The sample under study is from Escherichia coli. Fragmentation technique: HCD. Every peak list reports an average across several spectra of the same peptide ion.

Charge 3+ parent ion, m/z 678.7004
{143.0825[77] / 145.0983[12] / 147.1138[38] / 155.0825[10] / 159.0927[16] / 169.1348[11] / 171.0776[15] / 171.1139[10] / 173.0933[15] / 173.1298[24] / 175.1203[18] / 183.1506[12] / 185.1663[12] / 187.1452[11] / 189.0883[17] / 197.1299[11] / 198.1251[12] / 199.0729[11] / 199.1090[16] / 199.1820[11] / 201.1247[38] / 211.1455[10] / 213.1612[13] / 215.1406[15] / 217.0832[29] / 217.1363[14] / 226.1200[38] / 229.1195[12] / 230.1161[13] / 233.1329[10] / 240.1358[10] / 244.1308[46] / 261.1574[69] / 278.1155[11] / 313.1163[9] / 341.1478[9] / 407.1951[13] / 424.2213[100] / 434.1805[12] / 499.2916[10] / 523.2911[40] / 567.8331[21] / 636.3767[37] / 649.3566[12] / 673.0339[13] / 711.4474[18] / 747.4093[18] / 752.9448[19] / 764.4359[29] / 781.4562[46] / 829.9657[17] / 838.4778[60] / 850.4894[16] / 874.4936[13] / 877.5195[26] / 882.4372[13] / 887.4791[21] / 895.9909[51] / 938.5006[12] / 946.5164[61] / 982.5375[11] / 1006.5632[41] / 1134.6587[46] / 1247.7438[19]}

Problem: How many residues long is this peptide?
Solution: Number of residues: 19.

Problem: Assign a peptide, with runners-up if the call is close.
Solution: AATDNGGSLIKELQLVYNK, 99%

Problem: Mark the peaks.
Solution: 424.2213 is y3 | 143.0825 is b2 | 261.1574 is y2 | 946.5164 is y17++ | 838.4778 is y15++ | 895.9909 is y16++ | 244.1308 is b3 | 1134.6587 is y9 | 781.4562 is y14++ | 1006.5632 is y8 | 523.2911 is y4 | 201.1247 is internal SL | 147.1138 is y1 | 226.1200 is b3-H2O | 636.3767 is y5 | 217.0832 is internal TD | 764.4359 is y6 | 877.5195 is y7 | 173.1298 is internal SL-CO | 887.4791 is b17++ | 567.8331 is y9++ | 1247.7438 is y10 | 752.9448 is y13++ | 747.4093 is y6-NH3 | 189.0883 is internal TD-CO | 829.9657 is y15-NH3++ | 173.0933 is internal AT | 882.4372 is b10-H2O | 407.1951 is y3-NH3 | 213.1612 is internal LV | 673.0339 is p-NH3+++ | 185.1663 is internal LV-CO | 145.0983 is internal AT-CO | 278.1155 is internal YN | 199.0729 is internal TD-H2O | 155.0825 is internal AT-H2O | 499.2916 is internal KELQ | 341.1478 is b4-H2O

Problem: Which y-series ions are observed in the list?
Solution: y1, y2, y3, y4, y5, y6, y7, y8, y9, y10, y13, y14, y15, y16 and y17.

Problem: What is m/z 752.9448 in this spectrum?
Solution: The peak at m/z 752.9448 is y13++: the last 13 residues (GSLIKELQLVYNK), charge 2+.

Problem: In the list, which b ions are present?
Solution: b2, b3 and b17.